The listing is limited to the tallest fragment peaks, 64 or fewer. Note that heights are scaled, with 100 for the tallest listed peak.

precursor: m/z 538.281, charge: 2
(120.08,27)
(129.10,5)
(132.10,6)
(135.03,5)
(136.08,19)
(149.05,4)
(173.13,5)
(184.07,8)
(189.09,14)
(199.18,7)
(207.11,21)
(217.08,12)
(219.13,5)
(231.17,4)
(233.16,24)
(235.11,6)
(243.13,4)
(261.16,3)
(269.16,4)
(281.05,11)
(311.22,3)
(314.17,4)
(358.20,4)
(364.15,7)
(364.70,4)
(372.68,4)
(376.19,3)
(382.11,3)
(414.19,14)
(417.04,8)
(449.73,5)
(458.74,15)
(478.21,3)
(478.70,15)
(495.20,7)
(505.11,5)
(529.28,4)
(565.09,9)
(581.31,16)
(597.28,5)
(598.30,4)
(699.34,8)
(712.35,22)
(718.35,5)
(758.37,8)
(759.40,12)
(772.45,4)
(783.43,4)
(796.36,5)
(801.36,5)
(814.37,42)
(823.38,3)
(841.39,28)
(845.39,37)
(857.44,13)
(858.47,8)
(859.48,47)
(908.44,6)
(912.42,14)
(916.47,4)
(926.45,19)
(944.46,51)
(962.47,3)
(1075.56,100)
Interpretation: SESHRFTVL
ID confidence: 0.99
PTMs: none
Monoisotopic mass: 1074.5458 Da
Intensity explained: 45%
Cleavages seen: 6 of 8
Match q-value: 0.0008
Protein: Phosphatidylinositol-3,5-bisphosphate 3-phosphatase MTMR6 (MTMR6, Q9Y217)
Annotation: imm F at 120.08, y1+ at 132.10, a2+ at 189.09, b2+ at 217.08, y2+ at 231.17, b6++ at 372.68, b7-H2O++ at 414.19, p-H2O++ at 529.28, b5+ at 597.28, y6+ at 772.45, b7+ at 845.39, y7+ at 859.48, a8+ at 916.47, b8-H2O+ at 926.45, b8+ at 944.46, p+ at 1075.56
Likely also present: YAEMGTRTF, charge 2, m/z 538.25; its peaks: b2+ at 235.11, b3+ at 364.15, b4+ at 495.20, y5+ at 581.31, y6+ at 712.35, y7+ at 841.39, y8+ at 912.42

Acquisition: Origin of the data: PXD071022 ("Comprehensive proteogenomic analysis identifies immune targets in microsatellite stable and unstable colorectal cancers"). This one is from Homo sapiens. Sample details: material: primary tumor tissue (colon); clinical group: colorectal adenocarcinoma; extract: HLA class I peptides (W6/32 immunoprecipitation). Peptides analyzed as is, no protease digest. Run on Orbitrap Ascend.